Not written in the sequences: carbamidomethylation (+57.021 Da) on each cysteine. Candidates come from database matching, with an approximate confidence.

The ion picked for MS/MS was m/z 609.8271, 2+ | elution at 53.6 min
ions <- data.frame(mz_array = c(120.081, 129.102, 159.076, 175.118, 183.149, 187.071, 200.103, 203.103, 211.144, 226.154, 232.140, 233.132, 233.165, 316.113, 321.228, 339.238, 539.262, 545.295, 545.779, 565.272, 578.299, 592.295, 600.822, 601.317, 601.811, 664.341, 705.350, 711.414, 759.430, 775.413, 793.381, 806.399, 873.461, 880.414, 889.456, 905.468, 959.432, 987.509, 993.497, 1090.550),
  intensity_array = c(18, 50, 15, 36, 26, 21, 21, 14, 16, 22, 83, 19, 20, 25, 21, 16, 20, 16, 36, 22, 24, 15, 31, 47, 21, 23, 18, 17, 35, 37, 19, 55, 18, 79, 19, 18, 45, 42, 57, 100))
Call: KPLSEVAFN[Deamidated]GR (high, 99%)
PTMs: deamidation on N9
Molecular formula: C54H87N15O17
Error: -0.6 ppm
Matched intensity: 56%
Cleavages seen: 8 of 10
Order not shown by the fragments: A7-N9
Labelled peaks:
m/z 120.081: immonium F
m/z 175.118: y1
m/z 183.149: internal PL-CO
m/z 211.144: internal PL
m/z 226.154: b2
m/z 232.140: y2
m/z 321.228: b3-H2O
m/z 339.238: b3
m/z 545.779: y10++
m/z 565.272: y5
m/z 600.822: p-H2O++
m/z 601.317: p-NH3++
m/z 664.341: y6
m/z 793.381: y7
m/z 880.414: y8
m/z 987.509: b9
m/z 993.497: y9
m/z 1090.550: y10

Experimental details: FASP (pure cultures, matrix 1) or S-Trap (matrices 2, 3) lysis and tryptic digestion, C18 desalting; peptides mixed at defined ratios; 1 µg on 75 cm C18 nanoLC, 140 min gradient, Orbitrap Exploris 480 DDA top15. Protein digestion was performed with trypsin. Measured on Orbitrap Exploris 480 (HCD).